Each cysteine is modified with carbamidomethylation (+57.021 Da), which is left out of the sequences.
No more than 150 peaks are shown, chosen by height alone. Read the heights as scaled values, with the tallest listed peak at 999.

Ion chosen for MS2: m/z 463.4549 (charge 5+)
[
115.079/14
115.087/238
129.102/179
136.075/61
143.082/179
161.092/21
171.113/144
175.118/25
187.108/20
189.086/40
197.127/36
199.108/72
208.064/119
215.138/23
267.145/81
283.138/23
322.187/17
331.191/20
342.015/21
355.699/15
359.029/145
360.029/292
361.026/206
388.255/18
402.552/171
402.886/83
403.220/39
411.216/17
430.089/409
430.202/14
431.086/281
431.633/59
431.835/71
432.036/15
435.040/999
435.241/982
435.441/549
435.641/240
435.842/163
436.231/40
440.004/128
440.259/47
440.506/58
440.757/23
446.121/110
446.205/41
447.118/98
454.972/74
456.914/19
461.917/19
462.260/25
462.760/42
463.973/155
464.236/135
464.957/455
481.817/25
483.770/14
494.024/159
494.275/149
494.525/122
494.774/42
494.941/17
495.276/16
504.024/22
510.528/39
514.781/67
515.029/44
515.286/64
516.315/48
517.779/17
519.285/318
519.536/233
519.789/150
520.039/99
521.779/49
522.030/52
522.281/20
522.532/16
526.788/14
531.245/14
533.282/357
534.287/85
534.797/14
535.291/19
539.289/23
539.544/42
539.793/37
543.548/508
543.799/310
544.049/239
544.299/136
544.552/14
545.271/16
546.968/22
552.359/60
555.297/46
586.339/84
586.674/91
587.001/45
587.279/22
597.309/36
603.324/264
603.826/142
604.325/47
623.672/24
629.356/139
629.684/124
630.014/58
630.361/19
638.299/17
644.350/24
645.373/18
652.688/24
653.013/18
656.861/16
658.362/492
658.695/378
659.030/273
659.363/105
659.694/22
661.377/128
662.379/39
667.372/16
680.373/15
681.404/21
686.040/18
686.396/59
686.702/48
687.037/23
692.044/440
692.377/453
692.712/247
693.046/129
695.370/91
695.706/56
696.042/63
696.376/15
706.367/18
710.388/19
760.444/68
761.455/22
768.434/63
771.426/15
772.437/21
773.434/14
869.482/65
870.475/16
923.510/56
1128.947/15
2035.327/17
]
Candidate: AAPTSEGRPLKPGQYVKPNFR - firm
Calculated mass: 2312.2389 Da | Precursor error: -0.4 ppm | Cleavages seen: 14 of 20 | Measured neutral mass: 2312.238 Da | Order not shown by the fragments: G7-R8, P9-L10, K11-Q14
What each peak is: 115.087 a(2), 136.075 immonium Y, 143.082 b(2), 175.118 y(1), 267.145 y(4)²⁺, 283.138 internal-PGQ, 322.187 y(2), 331.191 y(5)²⁺, 430.202 internal-SEGR, 435.040 y(19)⁵⁺, 435.241 y(19)⁵⁺ 13C, 435.441 y(19)⁵⁺ 13C2, 435.641 y(19)⁵⁺ 13C3, 436.231 y(3), 446.205 internal-PGQY, 517.779 y(8)-NH3²⁺, 533.282 y(4), 534.287 y(4) 13C, 535.291 y(4) 13C2, 545.271 internal-PGQYV, 586.339 y(15)³⁺, 586.674 y(15)³⁺ 13C, 629.356 y(16)³⁺, 644.350 y(5)-NH3, 658.362 y(17)³⁺, 658.695 y(17)³⁺ 13C, 659.030 y(17)³⁺ 13C2, 659.363 y(17)³⁺ 13C3, 661.377 y(5), 662.379 y(5) 13C, 667.372 y(11)²⁺, 692.044 y(18)³⁺, 692.377 y(18)³⁺ 13C, 692.712 y(18)³⁺ 13C2, 693.046 y(18)³⁺ 13C3, 760.444 y(6), 772.437 y(13)²⁺, 923.510 y(7)

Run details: Sample: Homo sapiens. The peptide ions were fragmented by HCD.